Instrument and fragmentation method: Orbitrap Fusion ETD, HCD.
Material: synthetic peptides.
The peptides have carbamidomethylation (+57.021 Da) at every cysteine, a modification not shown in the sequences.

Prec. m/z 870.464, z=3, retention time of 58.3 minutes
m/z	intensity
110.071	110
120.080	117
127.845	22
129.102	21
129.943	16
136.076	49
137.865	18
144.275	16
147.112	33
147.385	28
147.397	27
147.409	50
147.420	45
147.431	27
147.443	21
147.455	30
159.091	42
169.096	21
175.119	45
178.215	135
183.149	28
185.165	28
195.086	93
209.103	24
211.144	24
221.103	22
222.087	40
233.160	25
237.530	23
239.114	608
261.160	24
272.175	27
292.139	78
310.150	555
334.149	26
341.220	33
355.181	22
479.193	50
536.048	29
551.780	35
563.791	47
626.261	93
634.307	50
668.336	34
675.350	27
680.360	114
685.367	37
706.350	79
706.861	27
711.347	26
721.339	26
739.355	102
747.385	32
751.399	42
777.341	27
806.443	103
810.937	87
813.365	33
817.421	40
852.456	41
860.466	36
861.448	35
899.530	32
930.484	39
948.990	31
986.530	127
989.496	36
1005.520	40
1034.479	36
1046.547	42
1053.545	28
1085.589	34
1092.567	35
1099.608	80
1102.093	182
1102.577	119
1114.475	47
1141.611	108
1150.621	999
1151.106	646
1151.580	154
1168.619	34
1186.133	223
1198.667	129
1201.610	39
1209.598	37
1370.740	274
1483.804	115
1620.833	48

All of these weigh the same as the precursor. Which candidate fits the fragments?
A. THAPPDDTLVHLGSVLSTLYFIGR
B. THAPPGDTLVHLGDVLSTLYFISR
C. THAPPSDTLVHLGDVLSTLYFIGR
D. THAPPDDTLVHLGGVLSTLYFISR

THAPPGDTLVHLGDVLSTLYFISR, candidate B. The counts of b and y ions that match are 8 for A, 20 for B, 8 for C and 13 for D.

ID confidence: confident, 99%
Peak labels: y_21^2 = 1150.621; y_21^2 13C = 1151.106; b_2 = 239.114; b_3 = 310.150; y_12 = 1370.740; y_22^2 = 1186.133; y_20^2 = 1102.093; y_10 = 1198.667; y_8 = 986.530; y_20^2 13C = 1102.577; imm F = 120.080; y_13 = 1483.804; imm H = 110.071; y_21-18^2 = 1141.611; y_14^2 = 810.937; y_9 = 1099.608; b_14^2 = 706.350; b_3-18 = 292.139; imm Y = 136.076; y_14 = 1620.833; b_11^2 = 563.791; y_1 = 175.119; y_5 = 685.367; y_15^2 = 860.466; b_10 = 989.496; y_5-17 = 668.336; y_19^2 = 1053.545; b_14^2 13C = 706.861; b_8 = 777.341; internal-FI-28 = 233.160; internal-FI = 261.160; internal-HA = 209.103; b_2-18 = 221.103; internal-AP = 169.096